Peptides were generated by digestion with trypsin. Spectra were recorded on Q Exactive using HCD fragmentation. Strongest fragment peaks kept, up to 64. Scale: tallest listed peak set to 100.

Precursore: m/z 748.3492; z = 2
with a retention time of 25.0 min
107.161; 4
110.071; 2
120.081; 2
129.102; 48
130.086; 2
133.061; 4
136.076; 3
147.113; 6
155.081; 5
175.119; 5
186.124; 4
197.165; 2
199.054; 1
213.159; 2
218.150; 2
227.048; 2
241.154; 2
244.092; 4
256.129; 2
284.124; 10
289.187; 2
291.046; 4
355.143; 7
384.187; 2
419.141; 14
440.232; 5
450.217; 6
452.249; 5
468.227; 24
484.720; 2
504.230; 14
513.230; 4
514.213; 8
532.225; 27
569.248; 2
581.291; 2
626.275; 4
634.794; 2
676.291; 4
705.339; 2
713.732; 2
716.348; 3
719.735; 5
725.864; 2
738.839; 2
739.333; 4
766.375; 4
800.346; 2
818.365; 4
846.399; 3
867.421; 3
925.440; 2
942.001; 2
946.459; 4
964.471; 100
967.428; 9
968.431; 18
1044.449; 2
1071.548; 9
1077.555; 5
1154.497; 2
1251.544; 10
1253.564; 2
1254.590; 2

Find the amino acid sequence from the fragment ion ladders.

Precursor m/z = 748.3492, charge = 2+, neutral mass = 1494.684 Da.

y ions: C-terminus first, starting mass water plus a proton (19.018):
y1 147.113: +128.095 = K
y2 218.150: +71.037 = A
y3 289.187: +71.037 = A
y4 452.249: +163.062 = Y
y5 581.291: +129.042 = E
y7 766.375: +185.084 = a gap, perhaps A + N, or G + Q
y8 867.421: +101.046 = T
y9 964.471: +97.050 = P
y10 1077.555: +113.084 = L/I
MH+ - last y ion: 418.14 = a stretch of undetermined residues

b series, read from the N-terminus, beginning at a proton (1.007):
b? 291.046: +290.039 = a stretch of undetermined residues
b? 419.141: +128.095 = K
b? 532.225: +113.084 = L/I
b? 1044.449: +512.224 = a stretch of undetermined residues

Reading, N- to C-terminus: [gap 290.039]KLPT[gap 185.084]EYAAK (unresolved stretches are given as masses). L = Leu or Ile.

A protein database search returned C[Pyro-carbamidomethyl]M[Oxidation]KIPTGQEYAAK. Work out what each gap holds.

290.039 Da is C[Pyro-carbamidomethyl]M[Oxidation], whose residues add up to 290.039.
185.084 Da is GQ, whose residues add up to 185.080.
Calculated mass 1494.685 Da; observed 1494.684 Da.

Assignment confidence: 90%
Peak labels: 147.11 = y1, 218.15 = y2, 289.19 = y3, 452.25 = y4, 581.29 = y5, 766.38 = y7, 867.42 = y8, 964.47 = y9, 1077.56 = y10, 291.05 = b2, 419.14 = b3, 532.23 = b4, 1044.45 = b9, 129.10 = y1-H2O, 130.09 = y1-NH3, 946.46 = y9-H2O, 227.05 = b2-CH4SO, 355.14 = b3-CH4SO, 468.23 = b4-CH4SO, 514.21 = b4-H2O, 504.23 = a4, 716.35 = prec-CH4SO++, 256.13 = internal PTG, 384.19 = internal PTGQ, 513.23 = internal PTGQE, 676.29 = internal PTGQEY, 136.08 = Imm-Y